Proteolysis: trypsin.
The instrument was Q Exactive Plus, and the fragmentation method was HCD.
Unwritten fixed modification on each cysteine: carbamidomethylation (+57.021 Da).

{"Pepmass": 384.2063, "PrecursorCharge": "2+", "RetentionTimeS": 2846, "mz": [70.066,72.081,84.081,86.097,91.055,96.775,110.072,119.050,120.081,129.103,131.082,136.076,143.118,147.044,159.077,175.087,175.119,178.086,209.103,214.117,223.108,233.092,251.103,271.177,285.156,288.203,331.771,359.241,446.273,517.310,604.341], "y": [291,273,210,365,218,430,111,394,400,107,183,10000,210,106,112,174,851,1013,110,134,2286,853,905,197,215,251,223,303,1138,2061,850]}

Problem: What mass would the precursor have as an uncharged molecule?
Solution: 766.398 Da, found by subtracting 1.00728 from the m/z and multiplying the difference by 2.

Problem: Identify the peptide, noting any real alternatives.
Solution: YSASALR (0.99)

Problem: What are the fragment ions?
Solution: 136.076 (imm Y), 223.108 (a2), 517.310 (y5), 446.273 (y4), 251.103 (b2), 233.092 (b2-H2O), 175.119 (y1), 604.341 (y6), 86.097 (imm L/I), 359.241 (y3), 288.203 (y2), 271.177 (y2-NH3), 131.082 (internal SA-CO), 159.077 (internal SA)

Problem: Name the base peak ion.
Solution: m/z 136.076 corresponds to imm Y, i.e. the immonium ion of tyrosine.

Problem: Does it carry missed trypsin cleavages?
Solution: Zero.